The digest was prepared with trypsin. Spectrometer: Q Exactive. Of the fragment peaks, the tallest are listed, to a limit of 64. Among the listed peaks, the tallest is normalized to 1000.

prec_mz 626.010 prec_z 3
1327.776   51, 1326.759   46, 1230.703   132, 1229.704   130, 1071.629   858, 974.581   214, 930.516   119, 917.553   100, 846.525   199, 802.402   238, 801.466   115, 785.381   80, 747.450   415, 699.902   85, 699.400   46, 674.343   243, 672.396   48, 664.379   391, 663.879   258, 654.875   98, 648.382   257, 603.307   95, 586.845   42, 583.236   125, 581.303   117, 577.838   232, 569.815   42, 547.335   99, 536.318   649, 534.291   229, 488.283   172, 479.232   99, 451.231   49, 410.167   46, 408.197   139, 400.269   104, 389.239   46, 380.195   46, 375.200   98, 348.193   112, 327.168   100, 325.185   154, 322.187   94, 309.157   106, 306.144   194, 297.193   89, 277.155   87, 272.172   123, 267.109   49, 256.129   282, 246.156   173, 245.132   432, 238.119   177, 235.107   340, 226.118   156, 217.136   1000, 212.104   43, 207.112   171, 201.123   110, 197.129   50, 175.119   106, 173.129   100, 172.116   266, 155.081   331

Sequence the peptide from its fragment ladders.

Given a precursor m/z of 626.010 and a charge of 3+, the neutral mass equals 1875.008 Da.

Take water plus a proton (19.018) as the start and read the y series from the C-terminus:
y1 175.119: +156.101 = R
y2 272.172: +97.053 = P
y3 400.269: +128.097 = K
y4 547.335: +147.066 = F
y5 648.382: +101.047 = T
y6 747.450: +99.068 = V
y7 846.525: +99.075 = V
y8 917.553: +71.028 = A
y9 974.581: +57.028 = G
y10 1071.629: +97.048 = P
y12 1229.704: +158.075 = possibly A + S, or G + T (order not shown)
y13 1326.759: +97.055 = P
Remaining mass between the last y ion and MH+: 549.26 = an unresolved gap

b ions in order from the N-terminus, measured from a proton (1.007):
b2 245.132: +244.125 = possibly F + P, or L/I + M (order not shown)
b3 408.197: +163.065 = Y
b4 479.232: +71.035 = A

From b 479.232, y 1326.759 and the neutral mass: 71.03 = A

These steps get as far as [244.125]YAAP[158.075]PGAVVTFKPR, leaving the gaps open.

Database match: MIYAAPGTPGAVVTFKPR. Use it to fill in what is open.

244.125 Da is MI, whose residues add up to 244.125.
158.075 Da is GT, whose residues add up to 158.069.
The peptide's calculated mass is 1875.008 Da.

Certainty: 0.99
Interpreted peaks: 175.119 (y1 +R); 272.172 (y2 +P); 400.269 (y3 +K); 547.335 (y4 +F); 648.382 (y5 +T); 747.450 (y6 +V); 846.525 (y7 +V); 917.553 (y8 +A); 974.581 (y9 +G); 1071.629 (y10 +P); 536.318 (y10²⁺); 586.845 (y11²⁺ +T); 1229.704 (y12 +G); 1326.759 (y13 +P); 663.879 (y13²⁺); 699.400 (y14²⁺ +A); 245.132 (b2 +MI); 408.197 (b3 +Y); 479.232 (b4 +A); 577.838 (y11-H2O²⁺); 654.875 (y13-H2O²⁺); 217.136 (a2); 380.195 (a3); 155.081 (int PG); 173.129 (int VT-CO); 201.123 (int VT); 207.112 (int YA-CO); 226.118 (int APG); 235.107 (int YA); 238.119 (int PGT-H2O); 256.129 (int PGT); 277.155 (int IY); 306.144 (int YAA); 325.185 (int PGAV); 327.168 (int APGT); 348.193 (int IYA); 664.379 (y13²⁺ iso1); 1230.703 (y12 iso1)
Likely also present: ENTTIIDGAGVQADIEAR, 3+, precursor 624.98. Ions: 246.156 (y2); 375.200 (y3); 488.283 (y4); 603.307 (y5); 674.343 (y6); 802.402 (y7)